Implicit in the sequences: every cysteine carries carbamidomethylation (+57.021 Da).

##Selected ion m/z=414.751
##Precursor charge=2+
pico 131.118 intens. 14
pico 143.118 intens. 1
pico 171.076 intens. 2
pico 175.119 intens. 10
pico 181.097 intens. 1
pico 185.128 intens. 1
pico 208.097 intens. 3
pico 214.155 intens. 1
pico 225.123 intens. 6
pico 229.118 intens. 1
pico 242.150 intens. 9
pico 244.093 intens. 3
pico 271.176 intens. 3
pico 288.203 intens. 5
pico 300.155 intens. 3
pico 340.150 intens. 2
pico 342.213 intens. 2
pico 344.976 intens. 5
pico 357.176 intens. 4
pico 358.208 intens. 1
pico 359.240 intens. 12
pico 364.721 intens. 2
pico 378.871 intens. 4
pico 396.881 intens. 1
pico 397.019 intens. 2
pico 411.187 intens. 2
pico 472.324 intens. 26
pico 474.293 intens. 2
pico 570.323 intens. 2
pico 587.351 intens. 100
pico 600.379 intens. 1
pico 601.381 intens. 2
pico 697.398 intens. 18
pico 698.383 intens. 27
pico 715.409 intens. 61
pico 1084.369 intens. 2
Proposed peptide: IQDLAIR - secure, 99%
Modifications: none | Elemental formula: C36H65N11O11 | Monoisotopic mass: 827.4865 Da | Explained intensity: 88% | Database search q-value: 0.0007 | From protein: Unconventional myosin-XVIIIa (MYO18A, Q92614) | Observed mass: 827.487 Da
Ion assignments:
  175.119 y1
  185.128 int(LA)
  214.155 a2
  225.123 b2-NH3
  229.118 int(DL)
  242.150 b2
  244.093 int(QD)
  271.176 y2-NH3
  288.203 y2
  300.155 int(DLA)
  340.150 b3-NH3
  342.213 y3-NH3
  357.176 b3
  358.208 y6^2
  359.240 y3
  472.324 y4
  570.323 y5-NH3
  587.351 y5
  697.398 y6-H2O
  698.383 y6-NH3
  715.409 y6

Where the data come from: The origin of the sample is Homo sapiens. The sample: strain: Jurkat T cells with Raji B cells; material: cell lysate; extract: Strep-Tactin affinity purification of PD-1 complexes. Cleaved with trypsin. Which instrument? Orbitrap Fusion Lumos. Charge deconvolution was applied to those fragments whose charge was readable.